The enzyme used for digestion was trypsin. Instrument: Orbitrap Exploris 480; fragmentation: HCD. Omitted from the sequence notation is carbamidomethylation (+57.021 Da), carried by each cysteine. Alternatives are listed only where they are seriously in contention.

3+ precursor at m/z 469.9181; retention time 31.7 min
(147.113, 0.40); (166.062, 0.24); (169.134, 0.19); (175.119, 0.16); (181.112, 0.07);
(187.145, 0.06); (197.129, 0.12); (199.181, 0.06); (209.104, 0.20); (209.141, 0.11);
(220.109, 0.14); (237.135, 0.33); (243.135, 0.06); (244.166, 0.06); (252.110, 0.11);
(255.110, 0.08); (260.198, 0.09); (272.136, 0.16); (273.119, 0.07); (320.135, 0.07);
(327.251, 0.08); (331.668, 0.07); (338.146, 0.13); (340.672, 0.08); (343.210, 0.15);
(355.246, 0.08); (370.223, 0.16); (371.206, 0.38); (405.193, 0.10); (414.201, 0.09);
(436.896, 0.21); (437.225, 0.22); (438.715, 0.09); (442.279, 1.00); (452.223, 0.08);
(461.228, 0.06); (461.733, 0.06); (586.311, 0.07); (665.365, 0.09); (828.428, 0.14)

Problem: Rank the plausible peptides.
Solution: VHNTKYNQYLK (0.99)

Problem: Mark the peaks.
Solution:
- y_1, 147.113
- y_2, 260.198
- y_5, 665.365
- y_6, 828.428
- y_9++, 586.311
- y_10+++, 436.896
- b_2, 237.135
- b_4, 452.223
- a_2, 209.141